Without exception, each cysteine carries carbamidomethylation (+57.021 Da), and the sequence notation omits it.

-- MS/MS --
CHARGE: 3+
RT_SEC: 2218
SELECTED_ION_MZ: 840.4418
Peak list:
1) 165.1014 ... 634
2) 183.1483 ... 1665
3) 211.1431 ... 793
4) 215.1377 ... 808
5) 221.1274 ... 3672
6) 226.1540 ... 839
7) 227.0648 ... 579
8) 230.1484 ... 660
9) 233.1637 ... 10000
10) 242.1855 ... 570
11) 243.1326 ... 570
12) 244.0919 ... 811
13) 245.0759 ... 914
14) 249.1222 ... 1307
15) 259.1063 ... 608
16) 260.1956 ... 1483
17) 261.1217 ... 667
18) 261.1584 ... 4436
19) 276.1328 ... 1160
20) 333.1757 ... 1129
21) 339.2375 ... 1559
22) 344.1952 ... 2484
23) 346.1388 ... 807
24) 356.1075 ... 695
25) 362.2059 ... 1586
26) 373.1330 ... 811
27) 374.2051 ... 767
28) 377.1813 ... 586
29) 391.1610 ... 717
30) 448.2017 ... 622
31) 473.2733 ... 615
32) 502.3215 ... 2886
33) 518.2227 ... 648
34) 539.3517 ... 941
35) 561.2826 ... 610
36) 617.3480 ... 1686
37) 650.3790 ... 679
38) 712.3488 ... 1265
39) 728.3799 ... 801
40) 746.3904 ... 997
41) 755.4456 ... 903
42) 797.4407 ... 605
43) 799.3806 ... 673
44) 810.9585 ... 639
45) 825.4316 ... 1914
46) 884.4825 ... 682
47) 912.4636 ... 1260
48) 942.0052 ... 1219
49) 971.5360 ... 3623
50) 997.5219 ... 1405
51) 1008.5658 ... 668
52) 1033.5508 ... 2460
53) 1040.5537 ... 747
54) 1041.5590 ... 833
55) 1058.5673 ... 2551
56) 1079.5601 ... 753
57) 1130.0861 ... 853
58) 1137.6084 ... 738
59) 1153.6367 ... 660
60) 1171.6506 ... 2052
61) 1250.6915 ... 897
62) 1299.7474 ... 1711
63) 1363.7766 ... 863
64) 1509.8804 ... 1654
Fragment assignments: 260.1956 [y2], 502.3215 [y4], 617.3480 [y5], 746.3904 [y6], 971.5360 [y8], 1058.5673 [y9], 1171.6506 [y10], 1299.7474 [y11], 650.3790 [y11^2], 1509.8804 [y13], 755.4456 [y13^2], 884.4825 [y15^2], 942.0052 [y16^2], 1079.5601 [y18^2], 1130.0861 [y19^2], 261.1584 [b2], 362.2059 [b3], 242.1855 [y2-H2O], 728.3799 [y6-H2O], 1040.5537 [y9-H2O], 1153.6367 [y10-H2O], 810.9585 [y14-H2O^2], 997.5219 [y17-NH3^2], 344.1952 [b3-H2O], 233.1637 [a2], 183.1483 [PI-CO internal], 211.1431 [PI internal], 215.1377 [LT internal], 221.1274 [TF-CO internal], 226.1540 [PK internal], 227.0648 [DE-H2O internal], 243.1326 [EL internal], 244.0919 [QD internal], 245.0759 [DE internal], 249.1222 [TF internal], 276.1328 [FQ internal], 339.2375 [PIK internal], 373.1330 [QDE internal], 377.1813 [TFQ internal], 391.1610 [FQD internal], 539.3517 [PIKLS internal], 712.3488 [PKEN(+0.98)EL internal], 1041.5590 [y9-H2O isotope]
Putative IDs:
#1 FLTFQDEEPIKLSPKEN(+0.98)ELLK - firm
Molecular formula: C116H183N25O37 | Theoretical neutral mass: 2518.3207 Da | Mass error: -6.8 ppm | Matched intensity: 78% | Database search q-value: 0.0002 | Protein: Two component transcriptional regulator, winged helix family (Fjoh_3460, A5FEA3) | Protein positions: 150-170 | Observed mass: 2518.304 Da | Residues whose order the peaks leave open: F1-L2, F4-Q5, P9-I10, P14-K15, E18-L19, L20-K21

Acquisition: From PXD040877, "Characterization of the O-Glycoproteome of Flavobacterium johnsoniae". Organism(s): Flavobacterium johnsoniae UW101. The sample: strain: UW101; material: soluble fraction; extract: SDS-PAGE gel bands, trypsin digest. enzyme=trypsin. Spectrometer: Orbitrap Fusion Lumos.